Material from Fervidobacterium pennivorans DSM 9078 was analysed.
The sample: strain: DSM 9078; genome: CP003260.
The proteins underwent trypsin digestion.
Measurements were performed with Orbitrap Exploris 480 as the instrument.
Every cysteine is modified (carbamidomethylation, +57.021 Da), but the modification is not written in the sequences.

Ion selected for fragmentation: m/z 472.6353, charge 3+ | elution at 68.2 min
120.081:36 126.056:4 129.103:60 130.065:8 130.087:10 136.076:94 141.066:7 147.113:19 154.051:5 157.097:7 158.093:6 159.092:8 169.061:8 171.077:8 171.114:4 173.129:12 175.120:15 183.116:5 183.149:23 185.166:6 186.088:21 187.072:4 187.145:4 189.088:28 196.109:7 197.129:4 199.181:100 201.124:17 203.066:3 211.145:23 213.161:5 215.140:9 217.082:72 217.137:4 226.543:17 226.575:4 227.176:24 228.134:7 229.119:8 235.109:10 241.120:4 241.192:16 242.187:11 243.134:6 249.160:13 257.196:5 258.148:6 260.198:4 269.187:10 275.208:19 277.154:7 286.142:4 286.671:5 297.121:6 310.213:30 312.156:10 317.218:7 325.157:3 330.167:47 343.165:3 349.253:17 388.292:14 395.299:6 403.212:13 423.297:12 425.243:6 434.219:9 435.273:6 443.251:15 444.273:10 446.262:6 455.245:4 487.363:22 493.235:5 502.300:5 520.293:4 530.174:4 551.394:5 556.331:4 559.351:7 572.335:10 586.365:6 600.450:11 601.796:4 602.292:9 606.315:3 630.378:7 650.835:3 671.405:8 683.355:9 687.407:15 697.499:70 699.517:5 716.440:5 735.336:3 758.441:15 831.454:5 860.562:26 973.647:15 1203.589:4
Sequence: LISELYPIVIKK, 0.99
Modifications: none | Formula: C69H118N14O17 | Explained intensity: 48% | Protein: Family 4 glycosyl hydrolase, alpha-galactosidase/6-phospho-beta-glucosidase (Ferpe_1126, H9UCI4) | Observed mass: 1414.884 Da | Order not shown by the fragments: S3-E4
Assigned peaks: a2 at 199.181 | imm. Y at 136.076 | y6 at 697.499 | y1-H2O at 129.103 | internal-ISE at 330.167 | internal-PIV at 310.213 | y7 at 860.562 | b2 at 227.176 | y4 at 487.363 | y1 at 147.113 | y2 at 275.208 | y6++ at 349.253 | b4 at 443.251 | y8 at 973.647 | y3 at 388.292 | internal-PIVI at 423.297 | y5 at 600.450 | y1-NH3 at 130.087 | internal-ISE-H2O at 312.156 | b4-H2O at 425.243 | y10-H2O++ at 586.365 | internal-PIVIK at 551.394 | y2-H2O at 257.196 | b5 at 556.331